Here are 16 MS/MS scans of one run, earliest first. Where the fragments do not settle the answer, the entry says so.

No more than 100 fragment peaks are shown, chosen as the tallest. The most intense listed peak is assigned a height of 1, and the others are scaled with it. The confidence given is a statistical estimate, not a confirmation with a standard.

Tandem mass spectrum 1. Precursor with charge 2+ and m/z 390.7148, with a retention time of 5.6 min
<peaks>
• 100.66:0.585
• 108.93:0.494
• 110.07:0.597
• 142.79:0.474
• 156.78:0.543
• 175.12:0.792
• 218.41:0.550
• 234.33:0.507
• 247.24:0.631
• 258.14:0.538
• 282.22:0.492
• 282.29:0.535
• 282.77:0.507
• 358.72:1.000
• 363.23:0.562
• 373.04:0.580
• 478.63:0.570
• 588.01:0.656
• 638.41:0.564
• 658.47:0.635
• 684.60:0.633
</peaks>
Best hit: unidentified

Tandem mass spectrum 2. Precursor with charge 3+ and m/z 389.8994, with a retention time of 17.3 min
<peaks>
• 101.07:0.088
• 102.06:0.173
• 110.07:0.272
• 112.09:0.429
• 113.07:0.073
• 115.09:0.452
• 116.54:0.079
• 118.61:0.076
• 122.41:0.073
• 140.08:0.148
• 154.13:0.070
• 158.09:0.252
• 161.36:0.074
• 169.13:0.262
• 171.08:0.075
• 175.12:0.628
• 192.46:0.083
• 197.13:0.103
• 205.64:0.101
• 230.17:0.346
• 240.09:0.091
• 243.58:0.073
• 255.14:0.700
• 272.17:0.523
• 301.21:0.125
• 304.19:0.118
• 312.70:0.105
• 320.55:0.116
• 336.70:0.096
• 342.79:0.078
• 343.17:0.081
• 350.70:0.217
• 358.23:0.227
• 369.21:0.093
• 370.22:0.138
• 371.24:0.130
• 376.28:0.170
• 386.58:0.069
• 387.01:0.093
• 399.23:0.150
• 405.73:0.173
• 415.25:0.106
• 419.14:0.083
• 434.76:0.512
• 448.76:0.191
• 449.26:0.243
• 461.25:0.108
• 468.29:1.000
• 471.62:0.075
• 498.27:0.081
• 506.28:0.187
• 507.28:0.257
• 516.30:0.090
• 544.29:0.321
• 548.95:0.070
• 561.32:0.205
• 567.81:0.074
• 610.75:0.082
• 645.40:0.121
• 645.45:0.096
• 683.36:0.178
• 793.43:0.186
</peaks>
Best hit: [+229.1629]-QGERPVPR (99%)
Annotation:
- 468.29: y4
- 255.14: y2-NH3
- 175.12: y1
- 272.17: y2
- 112.09: imm. R-NH3
- 230.17: whole tag
- 544.29: b3
- 169.13: PV-CO internal
- 158.09: y1-NH3
- 358.23: b1
- 350.70: b4^2
- 448.76: b6^2
- 793.43: y7-NH3
- 683.36: b4-NH3
- 102.06: imm. E
- 405.73: y7^2
- 399.23: b5^2
- 371.24: y3
- 304.19: y5-NH3^2
- 415.25: b2
- 312.70: y5^2
- 197.13: PV internal
- 516.30: a3
- 101.07: imm. Q
- 343.17: GER internal

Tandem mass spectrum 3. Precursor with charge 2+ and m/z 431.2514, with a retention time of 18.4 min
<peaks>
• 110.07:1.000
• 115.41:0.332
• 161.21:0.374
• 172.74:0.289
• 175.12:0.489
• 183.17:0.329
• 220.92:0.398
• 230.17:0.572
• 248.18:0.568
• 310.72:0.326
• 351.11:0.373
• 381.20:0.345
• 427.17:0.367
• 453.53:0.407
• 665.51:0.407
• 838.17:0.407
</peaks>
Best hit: unassigned

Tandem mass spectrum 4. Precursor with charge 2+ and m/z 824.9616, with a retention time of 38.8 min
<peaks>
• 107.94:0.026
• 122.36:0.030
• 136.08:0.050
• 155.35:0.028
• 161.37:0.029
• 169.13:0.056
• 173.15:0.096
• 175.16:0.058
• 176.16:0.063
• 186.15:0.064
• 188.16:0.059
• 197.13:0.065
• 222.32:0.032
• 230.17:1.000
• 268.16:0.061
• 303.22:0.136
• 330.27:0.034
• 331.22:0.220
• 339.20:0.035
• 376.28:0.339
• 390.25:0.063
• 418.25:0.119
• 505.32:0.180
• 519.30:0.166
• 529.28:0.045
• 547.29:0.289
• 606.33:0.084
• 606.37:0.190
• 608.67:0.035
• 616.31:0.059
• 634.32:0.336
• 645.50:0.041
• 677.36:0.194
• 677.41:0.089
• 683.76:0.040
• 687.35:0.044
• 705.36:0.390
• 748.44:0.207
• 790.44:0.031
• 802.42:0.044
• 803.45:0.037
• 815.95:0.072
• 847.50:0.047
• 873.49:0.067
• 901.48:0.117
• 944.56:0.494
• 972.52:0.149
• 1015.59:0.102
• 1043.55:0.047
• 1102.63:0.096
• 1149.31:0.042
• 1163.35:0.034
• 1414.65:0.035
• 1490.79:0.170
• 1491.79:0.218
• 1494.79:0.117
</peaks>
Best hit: [+229.1629]-TSESAPVAATEK[+229.1629] (99%)
Annotation:
- 230.17: whole tag
- 944.56: y7
- 705.36: b5
- 376.28: y1
- 634.32: b4
- 547.29: b3
- 331.22: b1
- 748.44: y5
- 606.37: y3
- 505.32: y2
- 519.30: a3
- 972.52: b8
- 303.22: a1
- 418.25: b2
- 901.48: b7
- 1015.59: y8
- 1102.63: y9
- 677.41: y4
- 606.33: a4
- 815.95: precursor-H2O^2
- 873.49: a7
- 197.13: PV internal
- 390.25: a2
- 268.16: APV internal
- 616.31: b4-H2O
- 169.13: PV-CO internal
- 1043.55: b9
- 847.50: y6
- 529.28: b3-H2O
- 802.42: b6
- 687.35: b5-H2O
- 339.20: APVA internal

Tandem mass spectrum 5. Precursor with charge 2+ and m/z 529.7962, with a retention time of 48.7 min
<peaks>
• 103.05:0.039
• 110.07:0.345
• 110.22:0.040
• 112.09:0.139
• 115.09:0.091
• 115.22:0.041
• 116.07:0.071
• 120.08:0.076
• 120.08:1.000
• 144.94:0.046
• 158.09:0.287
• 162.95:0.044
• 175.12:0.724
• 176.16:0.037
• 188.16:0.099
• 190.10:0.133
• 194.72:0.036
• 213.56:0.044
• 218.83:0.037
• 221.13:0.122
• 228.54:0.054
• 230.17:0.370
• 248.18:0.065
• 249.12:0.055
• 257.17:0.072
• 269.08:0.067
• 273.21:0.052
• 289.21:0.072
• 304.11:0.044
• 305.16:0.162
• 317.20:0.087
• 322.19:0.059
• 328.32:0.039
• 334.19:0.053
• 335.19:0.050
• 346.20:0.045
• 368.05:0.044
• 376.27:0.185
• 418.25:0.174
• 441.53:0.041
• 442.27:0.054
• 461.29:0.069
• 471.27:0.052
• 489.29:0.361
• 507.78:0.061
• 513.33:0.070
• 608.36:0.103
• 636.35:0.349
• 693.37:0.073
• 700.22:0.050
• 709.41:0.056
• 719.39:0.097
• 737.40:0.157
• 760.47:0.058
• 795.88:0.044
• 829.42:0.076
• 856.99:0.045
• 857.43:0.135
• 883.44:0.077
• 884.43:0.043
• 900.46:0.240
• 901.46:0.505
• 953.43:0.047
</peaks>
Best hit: [+229.1629]-STAFTFR (95%)
Annotation:
- 120.08: imm. F
- 175.12: y1
- 230.17: whole tag
- 489.29: b3
- 636.35: b4
- 158.09: y1-NH3
- 418.25: b2
- 305.16: y2-NH3
- 737.40: b5
- 112.09: imm. R-NH3
- 221.13: FT-CO internal
- 608.36: a4
- 719.39: b5-H2O
- 317.20: b1
- 289.21: a1
- 461.29: a3
- 322.19: y2
- 709.41: a5
- 249.12: FT internal
- 471.27: b3-H2O

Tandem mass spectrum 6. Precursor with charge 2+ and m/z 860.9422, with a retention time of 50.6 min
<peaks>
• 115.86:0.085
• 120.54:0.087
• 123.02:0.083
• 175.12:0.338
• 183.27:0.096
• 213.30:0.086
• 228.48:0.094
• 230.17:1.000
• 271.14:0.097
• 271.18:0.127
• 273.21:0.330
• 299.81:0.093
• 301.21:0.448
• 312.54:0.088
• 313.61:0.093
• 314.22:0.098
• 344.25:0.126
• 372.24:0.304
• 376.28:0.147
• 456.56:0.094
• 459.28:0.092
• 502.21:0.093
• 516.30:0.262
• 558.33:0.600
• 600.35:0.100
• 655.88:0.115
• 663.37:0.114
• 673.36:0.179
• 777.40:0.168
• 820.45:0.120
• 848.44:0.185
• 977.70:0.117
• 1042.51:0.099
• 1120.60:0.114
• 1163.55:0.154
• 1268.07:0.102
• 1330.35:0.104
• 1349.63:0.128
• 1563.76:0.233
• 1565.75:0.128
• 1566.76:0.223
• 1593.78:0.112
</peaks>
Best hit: [+229.1629]-AASGFNAAEDAQALR (99%)
Annotation:
- 230.17: whole tag
- 558.33: y5
- 301.21: b1
- 175.12: y1
- 273.21: a1
- 372.24: b2
- 516.30: b4
- 848.44: b7
- 673.36: y6
- 777.40: b6
- 1163.55: b10
- 1349.63: y13
- 271.18: y2-NH3
- 344.25: a2
- 820.45: a7
- 663.37: b5
- 271.14: AQA internal
- 459.28: b3

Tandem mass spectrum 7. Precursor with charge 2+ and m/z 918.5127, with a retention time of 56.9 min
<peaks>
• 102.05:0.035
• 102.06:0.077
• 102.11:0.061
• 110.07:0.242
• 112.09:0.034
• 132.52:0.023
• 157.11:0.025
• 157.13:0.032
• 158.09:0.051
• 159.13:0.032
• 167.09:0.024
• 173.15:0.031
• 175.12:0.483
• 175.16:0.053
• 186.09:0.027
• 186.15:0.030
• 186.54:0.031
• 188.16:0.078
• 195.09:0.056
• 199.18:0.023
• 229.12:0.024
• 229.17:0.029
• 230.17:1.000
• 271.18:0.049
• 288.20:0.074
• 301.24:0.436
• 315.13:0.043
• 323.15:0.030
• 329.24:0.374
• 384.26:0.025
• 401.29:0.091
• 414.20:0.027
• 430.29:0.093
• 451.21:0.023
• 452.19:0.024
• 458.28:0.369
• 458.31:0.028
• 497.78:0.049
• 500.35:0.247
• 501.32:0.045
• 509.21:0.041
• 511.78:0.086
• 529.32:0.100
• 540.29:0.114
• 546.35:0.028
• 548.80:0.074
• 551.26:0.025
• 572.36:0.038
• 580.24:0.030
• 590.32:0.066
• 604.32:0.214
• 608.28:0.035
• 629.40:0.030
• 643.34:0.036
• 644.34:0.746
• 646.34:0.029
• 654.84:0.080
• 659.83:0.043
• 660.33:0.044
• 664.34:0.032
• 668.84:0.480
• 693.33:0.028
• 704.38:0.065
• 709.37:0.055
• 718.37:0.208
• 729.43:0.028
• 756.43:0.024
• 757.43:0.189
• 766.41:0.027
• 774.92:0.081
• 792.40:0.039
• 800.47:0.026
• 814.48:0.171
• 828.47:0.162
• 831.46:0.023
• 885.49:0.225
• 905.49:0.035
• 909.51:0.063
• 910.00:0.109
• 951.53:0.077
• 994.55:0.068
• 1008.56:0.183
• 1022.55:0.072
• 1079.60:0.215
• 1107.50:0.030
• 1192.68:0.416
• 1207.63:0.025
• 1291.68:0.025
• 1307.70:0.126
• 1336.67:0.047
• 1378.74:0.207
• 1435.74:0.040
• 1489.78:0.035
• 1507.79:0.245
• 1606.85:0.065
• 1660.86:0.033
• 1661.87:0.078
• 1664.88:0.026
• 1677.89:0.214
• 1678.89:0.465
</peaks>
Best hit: [+229.1629]-VEADLAGHGQEVLIR (90%); alternatively [+229.1629]-VEADIAGHGQEVLIR (5%)
Annotation for the first candidate:
- 230.17: whole tag
- 644.34: b4
- 175.12: y1
- 668.84: b11^2
- 301.24: a1
- 1192.68: y11
- 329.24: b1
- 458.28: b2
- 500.35: y4
- 1507.79: y14
- 110.07: imm. H
- 885.49: b7
- 1079.60: y10
- 604.32: b10^2
- 718.37: b12^2
- 1378.74: y13
- 757.43: b5
- 1008.56: y9
- 814.48: y7
- 828.47: b6
- 1307.70: y12
- 540.29: b9^2
- 910.00: precursor-NH3^2
- 529.32: b3
- 430.29: a2
- 401.29: y3
- 511.78: b8^2
- 774.92: b13^2
- 951.53: y8
- 288.20: y2
- 1022.55: b8
- 994.55: a8
- 909.51: precursor-H2O^2
- 195.09: GH internal
- 709.37: b12-H2O^2
- 158.09: y1-NH3
- 271.18: y2-NH3
- 1336.67: b11
- 501.32: a3
- 660.33: b11-NH3^2
- 315.13: GQE internal
- 659.83: b11-H2O^2
- 1435.74: b12
- 1489.78: y14-H2O
- 112.09: imm. R-NH3
- 629.40: y5
- 323.15: HGQ internal
- 729.43: a5
- 186.09: GQ internal
- 414.20: GQEV internal
- 800.47: a6
- 1207.63: b10
- 384.26: y3-NH3
- 157.11: y1-H2O
- 167.09: GH-CO internal
- 452.19: HGQE internal
- 229.12: DL internal
- 831.46: b14^2

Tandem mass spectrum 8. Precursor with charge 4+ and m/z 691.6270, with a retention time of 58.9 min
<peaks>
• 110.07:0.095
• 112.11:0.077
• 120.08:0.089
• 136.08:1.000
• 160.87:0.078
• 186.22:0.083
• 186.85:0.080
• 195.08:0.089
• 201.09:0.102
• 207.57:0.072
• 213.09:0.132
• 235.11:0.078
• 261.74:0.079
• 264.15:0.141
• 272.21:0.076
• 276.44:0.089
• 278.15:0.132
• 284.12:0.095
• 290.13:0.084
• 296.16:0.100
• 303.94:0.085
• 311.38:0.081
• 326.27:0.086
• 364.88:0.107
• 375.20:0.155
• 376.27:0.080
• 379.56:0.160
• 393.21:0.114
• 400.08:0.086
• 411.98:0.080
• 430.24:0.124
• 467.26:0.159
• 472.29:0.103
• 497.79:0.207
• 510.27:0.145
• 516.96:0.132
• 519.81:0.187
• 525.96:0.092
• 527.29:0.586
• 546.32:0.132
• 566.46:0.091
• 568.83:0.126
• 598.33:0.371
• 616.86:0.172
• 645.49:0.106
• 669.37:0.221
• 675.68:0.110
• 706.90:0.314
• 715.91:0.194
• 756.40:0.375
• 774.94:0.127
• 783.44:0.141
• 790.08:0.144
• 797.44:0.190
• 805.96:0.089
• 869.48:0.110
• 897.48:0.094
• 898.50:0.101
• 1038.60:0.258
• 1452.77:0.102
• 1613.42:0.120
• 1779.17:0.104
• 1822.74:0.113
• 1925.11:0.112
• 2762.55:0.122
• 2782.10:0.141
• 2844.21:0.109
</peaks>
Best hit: [+229.1629]-RPLGHFTPPPTYAETLSAAPPASR (90%)
Annotation:
- 136.08: imm. Y
- 527.29: y5
- 756.40: y8
- 598.33: y6
- 706.90: b11-H2O^2
- 1038.60: b7
- 669.37: y7
- 715.91: b11^2
- 797.44: b12^2
- 519.81: b7^2
- 616.86: b9^2
- 510.27: y5-NH3
- 264.15: y5^2
- 278.15: TPP-H2O internal
- 430.24: y4
- 393.21: TPPP internal
- 869.48: y9
- 201.09: AE internal
- 296.16: TPP internal
- 110.07: imm. H
- 897.48: b14^2
- 120.08: imm. F
- 235.11: YA internal

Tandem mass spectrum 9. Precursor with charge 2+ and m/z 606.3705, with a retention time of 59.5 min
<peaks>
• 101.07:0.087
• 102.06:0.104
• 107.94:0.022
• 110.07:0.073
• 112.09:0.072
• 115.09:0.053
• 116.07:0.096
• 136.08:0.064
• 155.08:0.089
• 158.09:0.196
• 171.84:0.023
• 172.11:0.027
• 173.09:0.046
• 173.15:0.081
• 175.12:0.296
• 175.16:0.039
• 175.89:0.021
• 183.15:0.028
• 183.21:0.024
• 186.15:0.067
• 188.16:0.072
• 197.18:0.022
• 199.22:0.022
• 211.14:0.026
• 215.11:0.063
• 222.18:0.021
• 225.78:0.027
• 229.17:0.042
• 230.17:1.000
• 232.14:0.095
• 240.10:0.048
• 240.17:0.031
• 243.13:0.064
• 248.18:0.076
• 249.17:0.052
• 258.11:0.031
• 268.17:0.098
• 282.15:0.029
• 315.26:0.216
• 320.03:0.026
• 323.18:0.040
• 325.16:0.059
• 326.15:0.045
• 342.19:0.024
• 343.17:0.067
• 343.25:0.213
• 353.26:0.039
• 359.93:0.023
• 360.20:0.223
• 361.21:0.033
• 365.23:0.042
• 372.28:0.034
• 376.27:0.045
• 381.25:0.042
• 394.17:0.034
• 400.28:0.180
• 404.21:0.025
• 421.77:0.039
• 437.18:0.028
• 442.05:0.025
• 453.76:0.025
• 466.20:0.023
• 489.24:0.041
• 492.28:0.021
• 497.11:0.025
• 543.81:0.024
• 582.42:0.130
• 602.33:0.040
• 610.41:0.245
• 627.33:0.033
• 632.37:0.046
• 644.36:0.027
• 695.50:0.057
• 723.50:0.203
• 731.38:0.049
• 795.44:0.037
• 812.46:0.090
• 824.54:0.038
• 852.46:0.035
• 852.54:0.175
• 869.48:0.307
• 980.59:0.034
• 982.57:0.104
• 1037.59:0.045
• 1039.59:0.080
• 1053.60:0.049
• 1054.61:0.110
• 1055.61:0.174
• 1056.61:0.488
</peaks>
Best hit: [+229.1629]-LGPLLEQGR (99%)
Annotation:
- 230.17: whole tag
- 869.48: y8
- 175.12: y1
- 610.41: b4
- 360.20: y3
- 315.26: a1
- 343.25: b1
- 723.50: b5
- 158.09: y1-NH3
- 400.28: b2
- 852.54: b6
- 582.42: a4
- 102.06: imm. E
- 268.17: GPL internal
- 232.14: y2
- 812.46: y7
- 101.07: imm. Q
- 112.09: imm. R-NH3
- 343.17: y3-NH3
- 215.11: y2-NH3
- 695.50: a5
- 381.25: GPLL internal
- 489.24: y4
- 602.33: y5
- 824.54: a6
- 795.44: y7-NH3
- 852.46: y8-NH3
- 372.28: a2
- 980.59: b7
- 342.19: y3-H2O

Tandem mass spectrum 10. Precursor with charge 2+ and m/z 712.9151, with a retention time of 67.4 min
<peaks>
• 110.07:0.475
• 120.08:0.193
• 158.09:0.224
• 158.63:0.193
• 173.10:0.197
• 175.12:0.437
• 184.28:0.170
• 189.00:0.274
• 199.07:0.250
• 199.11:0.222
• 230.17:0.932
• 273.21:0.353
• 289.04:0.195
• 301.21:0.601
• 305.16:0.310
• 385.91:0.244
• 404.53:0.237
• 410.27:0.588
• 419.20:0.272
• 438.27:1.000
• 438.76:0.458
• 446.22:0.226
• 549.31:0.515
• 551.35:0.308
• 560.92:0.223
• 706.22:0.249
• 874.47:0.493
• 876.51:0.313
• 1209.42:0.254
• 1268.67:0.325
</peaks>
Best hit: [+229.1629]-AHLPLDINFR (98%)
Annotation:
- 438.27: b2
- 230.17: whole tag
- 301.21: b1
- 410.27: a2
- 549.31: y4
- 874.47: y7
- 110.07: imm. H
- 438.76: b6^2
- 175.12: y1
- 273.21: a1
- 876.51: b6
- 305.16: y2-NH3
- 551.35: b3
- 419.20: y3-NH3
- 158.09: y1-NH3
- 120.08: imm. F

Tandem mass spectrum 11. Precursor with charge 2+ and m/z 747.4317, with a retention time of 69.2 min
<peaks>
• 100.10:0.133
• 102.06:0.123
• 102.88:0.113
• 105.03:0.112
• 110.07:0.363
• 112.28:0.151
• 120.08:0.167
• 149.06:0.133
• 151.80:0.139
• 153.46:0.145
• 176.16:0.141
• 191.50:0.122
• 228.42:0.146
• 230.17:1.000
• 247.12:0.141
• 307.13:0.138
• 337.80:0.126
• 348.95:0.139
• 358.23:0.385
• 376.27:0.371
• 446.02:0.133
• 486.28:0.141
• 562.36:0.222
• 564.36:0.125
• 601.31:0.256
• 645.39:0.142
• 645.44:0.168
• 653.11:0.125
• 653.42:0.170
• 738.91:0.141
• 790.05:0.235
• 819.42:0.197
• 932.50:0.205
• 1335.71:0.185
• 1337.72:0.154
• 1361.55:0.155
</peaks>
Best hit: [+229.1629]-QAGDFALWK[+229.1629] (90%)
Annotation:
- 230.17: whole tag
- 358.23: b1
- 376.27: y1
- 601.31: b4
- 562.36: y2
- 932.50: b7
- 819.42: b6
- 120.08: imm. F
- 486.28: b3
- 738.91: precursor-NH3^2

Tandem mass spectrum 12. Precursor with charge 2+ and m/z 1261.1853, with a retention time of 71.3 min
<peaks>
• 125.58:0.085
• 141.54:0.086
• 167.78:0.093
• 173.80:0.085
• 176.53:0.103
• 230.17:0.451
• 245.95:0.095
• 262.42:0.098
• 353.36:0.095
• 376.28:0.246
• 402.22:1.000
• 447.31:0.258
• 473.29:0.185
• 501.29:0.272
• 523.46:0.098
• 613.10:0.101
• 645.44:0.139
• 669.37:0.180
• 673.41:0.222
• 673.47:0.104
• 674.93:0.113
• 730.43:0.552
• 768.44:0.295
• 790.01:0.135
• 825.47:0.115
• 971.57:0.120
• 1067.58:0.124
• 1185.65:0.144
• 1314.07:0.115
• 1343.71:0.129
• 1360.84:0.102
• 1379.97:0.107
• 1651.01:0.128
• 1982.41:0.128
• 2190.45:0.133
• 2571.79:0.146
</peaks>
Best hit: [+229.1629]-GDVPAVGLEGPDVDLQGPEAK[+229.1629] (99%)
Annotation:
- 402.22: b2
- 730.43: y5
- 230.17: whole tag
- 768.44: b6
- 501.29: b3
- 447.31: y2
- 376.28: y1
- 673.41: y4
- 473.29: a3
- 669.37: b5
- 1185.65: y9
- 1067.58: b9
- 971.57: y7
- 825.47: b7

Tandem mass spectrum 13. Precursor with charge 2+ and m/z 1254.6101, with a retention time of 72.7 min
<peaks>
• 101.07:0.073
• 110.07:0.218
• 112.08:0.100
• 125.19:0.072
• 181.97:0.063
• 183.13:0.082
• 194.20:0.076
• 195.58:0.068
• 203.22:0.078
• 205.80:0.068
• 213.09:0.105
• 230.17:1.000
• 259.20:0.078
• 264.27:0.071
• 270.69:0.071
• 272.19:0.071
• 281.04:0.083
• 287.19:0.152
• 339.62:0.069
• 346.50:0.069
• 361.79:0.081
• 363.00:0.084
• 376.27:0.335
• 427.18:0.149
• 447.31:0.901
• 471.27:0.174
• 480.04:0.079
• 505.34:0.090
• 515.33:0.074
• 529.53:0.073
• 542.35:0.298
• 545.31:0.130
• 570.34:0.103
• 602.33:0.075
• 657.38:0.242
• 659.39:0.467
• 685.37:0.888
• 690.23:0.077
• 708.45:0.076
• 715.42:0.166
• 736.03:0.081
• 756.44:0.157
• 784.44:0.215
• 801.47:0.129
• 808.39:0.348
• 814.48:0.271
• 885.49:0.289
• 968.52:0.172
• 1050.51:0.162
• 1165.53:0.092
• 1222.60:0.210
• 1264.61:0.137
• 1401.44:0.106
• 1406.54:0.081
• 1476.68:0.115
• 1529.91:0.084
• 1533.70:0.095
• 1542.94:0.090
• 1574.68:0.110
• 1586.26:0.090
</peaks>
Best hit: [+229.1629]-GPSVDVTM[+15.9949]PDVDLEC[+45.9877]PDAK[+229.1629] (99%)
Annotation:
- 230.17: whole tag
- 447.31: y2
- 685.37: b5
- 659.39: y4
- 808.39: y5
- 376.27: y1
- 542.35: a4
- 885.49: b7
- 657.38: a5
- 784.44: b6
- 1222.60: precursor-CH4SO^2
- 471.27: b3
- 968.52: b8-CH4SO
- 1050.51: y7
- 756.44: a6
- 287.19: b1
- 427.18: PDVD internal
- 1264.61: y9
- 545.31: y3-NH3
- 1476.68: y11
- 213.09: PD internal
- 570.34: b4
- 1165.53: y8
- 259.20: a1

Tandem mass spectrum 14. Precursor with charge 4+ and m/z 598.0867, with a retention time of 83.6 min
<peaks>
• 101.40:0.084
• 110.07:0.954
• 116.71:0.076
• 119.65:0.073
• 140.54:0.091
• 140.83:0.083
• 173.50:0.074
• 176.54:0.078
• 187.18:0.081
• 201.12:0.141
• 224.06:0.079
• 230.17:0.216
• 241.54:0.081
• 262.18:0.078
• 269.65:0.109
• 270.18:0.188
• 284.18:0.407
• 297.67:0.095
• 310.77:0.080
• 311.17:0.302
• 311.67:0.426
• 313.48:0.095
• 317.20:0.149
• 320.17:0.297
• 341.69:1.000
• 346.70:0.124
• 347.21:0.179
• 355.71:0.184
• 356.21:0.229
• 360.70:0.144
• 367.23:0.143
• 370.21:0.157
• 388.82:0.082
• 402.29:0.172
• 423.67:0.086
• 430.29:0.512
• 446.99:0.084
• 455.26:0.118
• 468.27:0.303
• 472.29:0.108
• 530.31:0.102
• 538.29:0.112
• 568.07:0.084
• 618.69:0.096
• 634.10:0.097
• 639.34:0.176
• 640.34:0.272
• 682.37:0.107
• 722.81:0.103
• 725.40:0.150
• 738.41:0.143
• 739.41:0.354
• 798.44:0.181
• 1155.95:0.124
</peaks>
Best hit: [+229.1629]-SLHDIFGDK[+229.1629]IC[+45.9877]ALPSLR (90%)
Annotation:
- 341.69: b4^2
- 110.07: imm. H
- 430.29: b2
- 284.18: b3^2
- 230.17: whole tag
- 402.29: a2
- 317.20: b1
- 455.26: y4-NH3
- 472.29: y4
- 682.37: b4
- 530.31: GDK[+229.1629] internal

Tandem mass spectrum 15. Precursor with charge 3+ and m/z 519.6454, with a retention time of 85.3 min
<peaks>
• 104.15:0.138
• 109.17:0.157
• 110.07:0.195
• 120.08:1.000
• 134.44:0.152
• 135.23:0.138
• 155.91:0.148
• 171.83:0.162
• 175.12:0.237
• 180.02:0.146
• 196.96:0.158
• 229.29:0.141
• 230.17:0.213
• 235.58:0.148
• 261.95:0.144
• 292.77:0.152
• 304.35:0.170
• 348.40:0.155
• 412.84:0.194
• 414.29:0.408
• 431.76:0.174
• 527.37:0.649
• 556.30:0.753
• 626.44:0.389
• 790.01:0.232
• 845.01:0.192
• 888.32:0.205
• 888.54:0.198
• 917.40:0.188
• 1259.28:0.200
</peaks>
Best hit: [+229.1629]-LALVFDLPFHR (85%)
Annotation:
- 120.08: imm. F
- 556.30: y4
- 527.37: b3
- 414.29: b2
- 626.44: b4
- 175.12: y1
- 230.17: whole tag
- 888.54: b6
- 110.07: imm. H

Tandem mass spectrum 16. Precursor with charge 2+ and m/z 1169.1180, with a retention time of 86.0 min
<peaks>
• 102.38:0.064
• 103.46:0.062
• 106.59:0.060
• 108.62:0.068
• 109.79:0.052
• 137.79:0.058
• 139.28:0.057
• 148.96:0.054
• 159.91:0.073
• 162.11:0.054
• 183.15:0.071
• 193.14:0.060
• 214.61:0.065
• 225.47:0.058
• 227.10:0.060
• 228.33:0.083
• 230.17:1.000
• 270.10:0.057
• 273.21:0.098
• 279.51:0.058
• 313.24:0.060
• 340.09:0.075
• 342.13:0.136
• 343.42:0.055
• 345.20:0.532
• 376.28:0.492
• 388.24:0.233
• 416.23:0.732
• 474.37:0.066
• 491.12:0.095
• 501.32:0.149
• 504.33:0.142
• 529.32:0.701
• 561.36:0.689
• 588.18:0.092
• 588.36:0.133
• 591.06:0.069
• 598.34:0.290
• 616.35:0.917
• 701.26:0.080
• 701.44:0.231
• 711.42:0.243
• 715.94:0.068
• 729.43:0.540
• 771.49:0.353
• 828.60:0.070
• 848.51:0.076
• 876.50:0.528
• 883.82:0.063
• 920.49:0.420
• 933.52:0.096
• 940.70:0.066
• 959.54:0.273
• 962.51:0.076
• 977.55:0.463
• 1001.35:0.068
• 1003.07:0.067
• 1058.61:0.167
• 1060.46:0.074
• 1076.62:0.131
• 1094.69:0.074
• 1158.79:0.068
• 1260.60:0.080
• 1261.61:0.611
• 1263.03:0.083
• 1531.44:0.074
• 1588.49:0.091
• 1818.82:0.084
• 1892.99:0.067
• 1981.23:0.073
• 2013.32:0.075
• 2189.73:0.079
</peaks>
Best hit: [+229.1629]-DALSLFTVPEDC[+45.9877]PIGQK[+229.1629] (99%)
Annotation:
- 230.17: whole tag
- 616.35: b4
- 416.23: b2
- 529.32: b3
- 561.36: y3
- 1261.61: y9
- 729.43: b5
- 345.20: b1
- 876.50: b6
- 376.28: y1
- 977.55: b7
- 920.49: y6
- 771.49: y5
- 598.34: b4-H2O
- 959.54: b7-H2O
- 711.42: b5-H2O
- 388.24: a2
- 701.44: a5
- 1058.61: b8-H2O
- 501.32: a3
- 504.33: y2
- 342.13: PED internal
- 588.36: a4
- 1076.62: b8
- 491.12: PEDC[+45.9877] internal
- 588.18: PEDC[+45.9877]P internal
- 701.26: PEDC[+45.9877]PI internal
- 848.51: a6
- 227.10: PE internal

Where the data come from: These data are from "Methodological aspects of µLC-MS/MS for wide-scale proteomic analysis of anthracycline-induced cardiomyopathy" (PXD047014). Source organism: Oryctolagus cuniculus. The study tests whether microflow LC-MS/MS can replace nanoflow LC-MS/MS for deep TMT-based proteomics, applied to rabbit left ventricular myocardium from severe daunorubicin-induced cardiomyopathy. Three daunorubicin-treated and three saline control rabbits were TMT-labelled, pooled, and analysed after 1D or 2D (high-pH fractionation) separation. Sample details: strain: New Zealand White; material: left ventricular myocardium; tmt channels: daunorubicin-treated and saline control, 3 animals each. Cleaved with trypsin. Note that the data were acquired on Q Exactive with HCD fragmentation.